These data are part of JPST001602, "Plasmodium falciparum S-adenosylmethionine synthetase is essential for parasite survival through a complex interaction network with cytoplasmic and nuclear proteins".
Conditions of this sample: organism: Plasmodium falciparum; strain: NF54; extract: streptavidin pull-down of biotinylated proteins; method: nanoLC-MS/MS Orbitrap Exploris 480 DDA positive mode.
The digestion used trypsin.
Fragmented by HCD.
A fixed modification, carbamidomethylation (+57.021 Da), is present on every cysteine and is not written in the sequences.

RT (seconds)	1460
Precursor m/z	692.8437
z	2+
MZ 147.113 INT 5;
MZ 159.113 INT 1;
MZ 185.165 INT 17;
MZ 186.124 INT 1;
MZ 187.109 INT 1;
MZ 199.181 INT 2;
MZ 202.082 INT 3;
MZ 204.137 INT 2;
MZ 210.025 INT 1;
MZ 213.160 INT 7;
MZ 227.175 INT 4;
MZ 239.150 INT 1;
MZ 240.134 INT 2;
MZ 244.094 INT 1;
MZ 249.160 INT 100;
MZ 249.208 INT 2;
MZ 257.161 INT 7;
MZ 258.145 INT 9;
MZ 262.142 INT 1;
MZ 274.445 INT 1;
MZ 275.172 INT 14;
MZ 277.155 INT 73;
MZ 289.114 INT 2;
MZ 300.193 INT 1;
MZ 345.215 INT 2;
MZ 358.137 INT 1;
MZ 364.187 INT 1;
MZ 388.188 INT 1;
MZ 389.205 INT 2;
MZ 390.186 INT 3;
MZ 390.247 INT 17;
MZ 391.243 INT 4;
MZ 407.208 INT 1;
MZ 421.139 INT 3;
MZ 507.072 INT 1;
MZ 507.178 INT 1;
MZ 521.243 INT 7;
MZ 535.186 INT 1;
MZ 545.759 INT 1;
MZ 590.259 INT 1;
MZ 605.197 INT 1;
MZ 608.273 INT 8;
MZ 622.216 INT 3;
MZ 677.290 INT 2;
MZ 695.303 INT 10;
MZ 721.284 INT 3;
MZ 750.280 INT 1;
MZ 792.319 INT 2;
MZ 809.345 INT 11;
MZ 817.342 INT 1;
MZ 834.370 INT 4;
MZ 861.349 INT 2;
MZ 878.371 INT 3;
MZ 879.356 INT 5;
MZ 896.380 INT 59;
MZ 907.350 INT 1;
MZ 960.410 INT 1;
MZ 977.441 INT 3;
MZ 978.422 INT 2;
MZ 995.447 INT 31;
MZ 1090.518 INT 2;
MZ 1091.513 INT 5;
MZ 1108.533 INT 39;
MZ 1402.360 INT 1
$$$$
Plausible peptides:
1. YILVSNSSMDQK	99%
Modifications: none | Theoretical neutral mass: 1383.6704 Da | Bonds covered: 9 of 11 | Precursor neutral mass: 1383.673 Da | Residues the ladder does not order: Y1-I2, M9-D10
Peak annotations: a2 = 249.160; b2 = 277.155; y8 = 896.380; y10 = 1108.533; y9 = 995.447; internal LV-CO = 185.165; y2 = 275.172; y7 = 809.345; y6 = 695.303; y2-NH3 = 258.145; y5 = 608.273; internal LV = 213.160; y2-H2O = 257.161; y4 = 521.243; y8-NH3 = 879.356; y1 = 147.113; y10-NH3 = 1091.513; internal IL = 227.175; internal SN = 202.082; y8-H2O = 878.371; y9-H2O = 977.441; internal SSMD = 421.139; y9-NH3 = 978.422; y7-NH3 = 792.319; y6-H2O = 677.290; internal SNS = 289.114; internal IL-CO = 199.181; y10-H2O = 1090.518; internal DQ = 244.094; internal LVS = 300.193; y10-H2O^2+ = 545.759; internal VS-CO = 159.113; internal VS = 187.109; y5-H2O = 590.259